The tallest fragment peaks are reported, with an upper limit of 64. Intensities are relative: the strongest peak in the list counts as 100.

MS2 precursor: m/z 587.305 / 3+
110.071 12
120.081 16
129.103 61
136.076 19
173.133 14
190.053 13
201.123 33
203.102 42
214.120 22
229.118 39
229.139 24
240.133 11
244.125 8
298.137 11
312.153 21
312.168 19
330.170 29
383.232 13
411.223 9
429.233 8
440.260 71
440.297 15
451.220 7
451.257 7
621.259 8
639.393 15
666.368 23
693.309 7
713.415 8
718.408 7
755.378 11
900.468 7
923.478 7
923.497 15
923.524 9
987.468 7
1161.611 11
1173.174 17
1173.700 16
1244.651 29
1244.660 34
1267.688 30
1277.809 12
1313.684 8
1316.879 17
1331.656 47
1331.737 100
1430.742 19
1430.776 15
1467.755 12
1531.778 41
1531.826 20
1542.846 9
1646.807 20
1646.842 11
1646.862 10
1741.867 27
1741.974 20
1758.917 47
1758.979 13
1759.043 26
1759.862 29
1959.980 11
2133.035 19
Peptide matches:
1) IDTVSGSLSNM[+15.9949]AKPRAP (99%)
Molecular formula: C73H126N22O26S | Bonds covered: 8 of 16 | Protein: Phospholipid-transporting ATPase VD (ATP10D, Q9P241) | Protein positions: 483-499 | Protein's organism: Homo sapiens | Observed mass: 1758.893 Da
Labelled peaks:
a2: 201.123
b2: 229.118
b3-H2O: 312.153
b3: 330.170
b4-H2O: 411.223
b4: 429.233
y4: 440.260
y6: 639.393
y8: 900.468
y9-CH4SO: 923.497
y12: 1244.651
y13: 1331.656
y14: 1430.742
y15: 1531.778
y16: 1646.807

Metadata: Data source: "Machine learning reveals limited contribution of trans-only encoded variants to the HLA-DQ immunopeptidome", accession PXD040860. The sample was sourced from Homo sapiens. Sample details: run type: fraction series; strain: IHW09090; material: HLA-homozygous B lymphoblastoid cells; medium: RPMI with 15% fetal bovine serum and sodium pyruvate; extract: HLA-DQ-bound peptides (SPVL3 antibody affinity eluate); fraction: RP-HPLC fraction 20. Digestion enzyme: none used. Tandem mass spectra were obtained on TripleTOF 5600.